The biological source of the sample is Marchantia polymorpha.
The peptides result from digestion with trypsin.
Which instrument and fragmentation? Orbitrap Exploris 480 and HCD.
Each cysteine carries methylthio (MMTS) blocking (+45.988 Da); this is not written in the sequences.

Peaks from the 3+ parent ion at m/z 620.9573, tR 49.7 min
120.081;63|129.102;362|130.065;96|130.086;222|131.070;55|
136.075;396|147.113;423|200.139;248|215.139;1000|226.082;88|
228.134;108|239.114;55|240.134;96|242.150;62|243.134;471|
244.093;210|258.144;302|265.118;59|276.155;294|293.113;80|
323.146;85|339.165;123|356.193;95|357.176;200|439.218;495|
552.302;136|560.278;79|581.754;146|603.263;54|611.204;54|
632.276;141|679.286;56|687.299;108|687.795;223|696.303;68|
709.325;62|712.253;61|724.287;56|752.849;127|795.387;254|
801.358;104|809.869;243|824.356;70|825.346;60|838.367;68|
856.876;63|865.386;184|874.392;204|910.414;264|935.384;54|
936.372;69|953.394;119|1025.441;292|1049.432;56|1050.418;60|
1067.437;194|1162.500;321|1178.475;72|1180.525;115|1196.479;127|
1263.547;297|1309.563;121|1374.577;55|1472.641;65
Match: IENLQTHDN[Deamidated]NEIYEK (0.95)
Elemental formula: C79H121N21O31 | Monoisotopic mass: 1859.8537 Da | Error: -2.0 ppm | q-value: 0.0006 | Protein: Importin subunit alpha (AXG93_154s1720, A0A176VIB3) | Position in protein: 471-485
Identified fragments:
- 129.102: y1-H2O
- 130.086: y1-NH3
- 136.075: immonium Y
- 147.113: y1
- 200.139: NL-CO internal
- 215.139: a2
- 226.082: EN-H2O internal
- 228.134: NL internal
- 239.114: TH internal
- 242.150: LQ internal
- 243.134: b2
- 244.093: EN internal
- 258.144: y2-H2O
- 265.118: YE-CO internal
- 276.155: y2
- 293.113: YE internal
- 339.165: b3-H2O
- 356.193: NLQ internal
- 357.176: b3
- 439.218: y3
- 552.302: y4
- 581.754: y9^2
- 632.276: y10^2
- 687.299: y11-H2O^2
- 687.795: y11-NH3^2
- 696.303: y11^2
- 752.849: y12^2
- 795.387: y6
- 801.358: y13-NH3^2
- 809.869: y13^2
- 865.386: y14-H2O^2
- 874.392: y14^2
- 910.414: y7
- 1025.441: y8
- 1162.500: y9
- 1180.525: b10
- 1263.547: y10
- 1309.563: b11
- 1374.577: y11-NH3